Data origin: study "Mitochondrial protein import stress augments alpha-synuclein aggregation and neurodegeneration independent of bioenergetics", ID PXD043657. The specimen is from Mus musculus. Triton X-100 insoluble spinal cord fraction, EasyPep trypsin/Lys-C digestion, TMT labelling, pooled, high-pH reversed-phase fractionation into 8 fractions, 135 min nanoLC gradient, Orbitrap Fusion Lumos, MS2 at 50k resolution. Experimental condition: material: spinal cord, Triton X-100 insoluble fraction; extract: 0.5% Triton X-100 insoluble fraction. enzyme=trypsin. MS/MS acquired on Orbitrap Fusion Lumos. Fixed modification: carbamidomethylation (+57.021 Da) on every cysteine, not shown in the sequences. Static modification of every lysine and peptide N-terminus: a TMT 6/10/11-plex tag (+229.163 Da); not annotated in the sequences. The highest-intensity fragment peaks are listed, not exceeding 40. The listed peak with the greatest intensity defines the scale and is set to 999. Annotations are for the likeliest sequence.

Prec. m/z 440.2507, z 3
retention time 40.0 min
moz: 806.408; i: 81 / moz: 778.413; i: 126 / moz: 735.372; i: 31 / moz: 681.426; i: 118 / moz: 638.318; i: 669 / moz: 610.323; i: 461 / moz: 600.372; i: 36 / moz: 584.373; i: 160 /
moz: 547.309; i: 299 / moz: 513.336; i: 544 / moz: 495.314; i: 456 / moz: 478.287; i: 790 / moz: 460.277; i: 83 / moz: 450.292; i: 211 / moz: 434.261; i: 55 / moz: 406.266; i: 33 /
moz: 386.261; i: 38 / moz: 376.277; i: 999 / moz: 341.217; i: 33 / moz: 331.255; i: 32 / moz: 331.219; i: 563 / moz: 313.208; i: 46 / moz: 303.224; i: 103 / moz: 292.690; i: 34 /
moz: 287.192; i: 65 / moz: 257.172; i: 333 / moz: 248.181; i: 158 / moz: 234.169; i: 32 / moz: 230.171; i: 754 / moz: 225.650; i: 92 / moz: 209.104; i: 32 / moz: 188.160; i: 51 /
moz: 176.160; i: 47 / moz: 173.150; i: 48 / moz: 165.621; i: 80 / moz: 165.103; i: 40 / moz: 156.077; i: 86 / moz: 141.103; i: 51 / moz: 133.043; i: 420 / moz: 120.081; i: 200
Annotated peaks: [(376.277, "y1 +K"), (513.336, "y2 +H"), (257.172, "y2^2"), (584.373, "y3 +A"), (292.690, "y3^2"), (681.426, "y4 +P"), (341.217, "y4^2"), (331.219, "b1 +T"), (478.287, "b2 +F"), (638.318, "b3 +C"), (735.372, "b4 +P"), (806.408, "b5 +A"), (460.277, "b2-H2O"), (303.224, "a1"), (450.292, "a2"), (610.323, "a3"), (778.413, "a5"), (209.104, "internal AH"), (120.081, "immonium F"), (133.043, "immonium C(cam)"), (230.171, "intact tag")]
Match: TFCPAHK
Est. probability: 99%
Modifications: only the fixed ones
Mass error: +2.5 ppm
Matched intensity: 79%
Cleavages seen: 6 of 6
Protein: Fatty acid synthase (Fasn, P19096)
Position in protein: 1872-1878
Species: Mus musculus
Measured neutral mass: 1317.730 Da